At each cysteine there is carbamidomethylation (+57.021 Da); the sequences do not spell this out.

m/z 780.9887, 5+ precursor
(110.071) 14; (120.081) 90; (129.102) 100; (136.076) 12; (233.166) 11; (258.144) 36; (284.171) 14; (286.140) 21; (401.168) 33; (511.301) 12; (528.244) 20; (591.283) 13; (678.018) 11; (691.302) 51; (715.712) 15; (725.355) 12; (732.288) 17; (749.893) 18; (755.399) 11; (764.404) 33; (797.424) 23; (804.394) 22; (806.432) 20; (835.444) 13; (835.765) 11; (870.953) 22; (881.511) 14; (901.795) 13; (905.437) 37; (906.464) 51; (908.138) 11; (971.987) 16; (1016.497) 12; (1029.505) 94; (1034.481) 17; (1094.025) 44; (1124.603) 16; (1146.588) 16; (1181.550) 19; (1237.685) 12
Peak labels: imm H at 110.07, imm F at 120.08, y1-H2O at 129.10, imm Y at 136.08, a2 at 233.17, y2 at 284.17, y4 at 528.24, y9^2 at 591.28, y5 at 691.30, b12^2 at 725.36, b19^3 at 764.40, b20^3 at 797.42, y6 at 804.39, b21^3 at 835.44, y7 at 905.44, y8 at 1034.48, y9 at 1181.55
ID: FLHENQLTHTDLKPENILFVNSEFETLYN[+0.9840]EHK - 0.85
Molecular formula: C177H262N44O56; Calculated monoisotopic mass: 3899.9006 Da; Mass error: +1.7 ppm; Explained intensity: 49%; Backbone bonds with an ion: 11 of 31; From protein: Dual specificity protein kinase CLK3 (CLK3, P49761); Taxon: Homo sapiens; Neutral mass: 3899.907 Da; Order not fixed by the main ion series: F1-L12, K13-F19, S22-E23, N29-E30, H31-K32

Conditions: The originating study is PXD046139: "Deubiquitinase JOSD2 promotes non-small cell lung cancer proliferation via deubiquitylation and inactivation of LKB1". Origin (species): Homo sapiens. Experimental condition: material: cell lysate affinity pull-down. Digested with trypsin. Precursors were fragmented using HCD; instrument: Q Exactive Plus.